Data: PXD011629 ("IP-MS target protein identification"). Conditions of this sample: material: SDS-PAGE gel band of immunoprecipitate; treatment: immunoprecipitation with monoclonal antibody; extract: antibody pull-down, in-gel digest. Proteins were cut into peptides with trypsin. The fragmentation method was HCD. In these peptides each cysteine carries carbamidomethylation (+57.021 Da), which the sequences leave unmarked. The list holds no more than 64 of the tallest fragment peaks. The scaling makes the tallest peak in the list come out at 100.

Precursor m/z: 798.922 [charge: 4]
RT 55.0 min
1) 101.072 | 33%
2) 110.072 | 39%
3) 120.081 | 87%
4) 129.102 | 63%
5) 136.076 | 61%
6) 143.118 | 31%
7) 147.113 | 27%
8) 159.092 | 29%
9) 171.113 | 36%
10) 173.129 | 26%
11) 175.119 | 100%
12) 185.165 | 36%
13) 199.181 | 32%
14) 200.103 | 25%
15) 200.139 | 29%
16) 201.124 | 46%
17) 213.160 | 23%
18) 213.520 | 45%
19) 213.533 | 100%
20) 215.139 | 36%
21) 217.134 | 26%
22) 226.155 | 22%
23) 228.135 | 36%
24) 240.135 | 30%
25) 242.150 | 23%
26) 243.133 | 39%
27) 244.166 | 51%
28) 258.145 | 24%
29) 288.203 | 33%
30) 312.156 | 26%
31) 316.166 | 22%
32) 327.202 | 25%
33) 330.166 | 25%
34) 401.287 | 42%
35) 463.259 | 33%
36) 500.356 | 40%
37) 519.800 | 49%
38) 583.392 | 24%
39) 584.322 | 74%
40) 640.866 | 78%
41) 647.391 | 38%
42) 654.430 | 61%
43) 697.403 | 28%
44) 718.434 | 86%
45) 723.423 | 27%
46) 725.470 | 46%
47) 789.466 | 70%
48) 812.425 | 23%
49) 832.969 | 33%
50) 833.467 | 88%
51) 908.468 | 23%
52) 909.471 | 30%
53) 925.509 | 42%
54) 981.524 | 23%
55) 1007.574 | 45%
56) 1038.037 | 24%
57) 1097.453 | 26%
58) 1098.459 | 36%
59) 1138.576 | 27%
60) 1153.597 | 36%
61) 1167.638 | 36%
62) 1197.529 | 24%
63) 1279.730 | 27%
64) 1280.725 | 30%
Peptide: KATRPEELLELLGGSHDLDSNQAAM(ox)VLIR
P(correct): 99%
Modified residues: oxidation on M25
Theoretical neutral mass: 3191.6609 Da
Explained intensity: 44%
Backbone bonds with an ion: 16 of 28
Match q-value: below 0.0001
Protein: FAST kinase domain-containing protein 4 (TBRG4, Q969Z0)
Order taken from the database: K1-A2, T3-E7, G13-D19, S20-N21
Marked peaks:
175.119: y1
288.203: y2
401.287: y3
500.356: y4
647.391: y5
718.434: y6
789.466: y7
200.139: b2
812.425: b7
925.509: b8
463.259: b8²⁺
519.800: b9²⁺
1167.638: b10
584.322: b10²⁺
1280.725: b11
640.866: b11²⁺
697.403: b12²⁺
1038.037: b19²⁺
1138.576: b21²⁺
583.392: y5-CH4SO
654.430: y6-CH4SO
725.470: y7-CH4SO
228.135: int. LGG
101.072: imm(Q)
110.072: imm(H)